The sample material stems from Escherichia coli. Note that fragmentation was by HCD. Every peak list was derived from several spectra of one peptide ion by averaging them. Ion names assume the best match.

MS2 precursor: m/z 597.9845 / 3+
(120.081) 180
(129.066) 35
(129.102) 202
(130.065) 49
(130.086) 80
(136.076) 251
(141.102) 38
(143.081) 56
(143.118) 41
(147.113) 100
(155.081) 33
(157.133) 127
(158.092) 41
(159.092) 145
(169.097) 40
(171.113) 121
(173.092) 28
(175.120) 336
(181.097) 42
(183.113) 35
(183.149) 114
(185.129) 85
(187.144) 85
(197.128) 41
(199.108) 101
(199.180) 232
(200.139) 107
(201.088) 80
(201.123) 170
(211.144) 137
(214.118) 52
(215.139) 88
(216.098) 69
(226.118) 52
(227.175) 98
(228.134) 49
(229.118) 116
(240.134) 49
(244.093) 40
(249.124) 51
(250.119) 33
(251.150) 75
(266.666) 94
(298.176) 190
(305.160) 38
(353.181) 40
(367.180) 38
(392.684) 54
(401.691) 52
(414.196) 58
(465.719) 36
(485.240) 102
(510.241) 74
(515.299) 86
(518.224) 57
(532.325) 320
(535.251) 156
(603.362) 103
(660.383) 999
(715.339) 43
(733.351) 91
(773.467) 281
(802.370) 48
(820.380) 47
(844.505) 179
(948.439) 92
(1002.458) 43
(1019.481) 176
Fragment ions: 175.120 y1 +R; 532.325 y4 +PLF; 266.666 y4^2; 603.362 y5 +A; 660.383 y6 +G; 773.467 y7 +I; 844.505 y8 +A; 535.251 b4; 733.351 b6 +PT; 367.180 b6^2; 820.380 b7 +S; 948.439 b8 +Q; 1019.481 b9 +A; 510.241 b9^2; 158.092 y1-17; 305.160 y2-17; 515.299 y4-17; 240.134 b2-18; 518.224 b4-17; 715.339 b6-18; 802.370 b7-18; 401.691 b7-18^2; 465.719 b8-18^2; 1002.458 b9-17; 129.066 internal GA; 141.102 internal AP-28; 143.118 internal IG-28; 157.133 internal AI-28; 169.097 internal AP; 171.113 internal IG; 181.097 internal PT-18; 183.149 internal PL-28; 185.129 internal AI; 199.108 internal PT; 211.144 internal PL; 216.098 internal SQ; 226.118 internal GAP; 244.093 internal EN; 414.196 internal PTSQ; 485.240 internal PTSQA; 120.081 imm(F); 136.076 imm(Y)
Possible sequences:
- KENYPTSQAIGAPLFR, probability 0.99
PTMs: none
Elemental formula: C81H126N22O24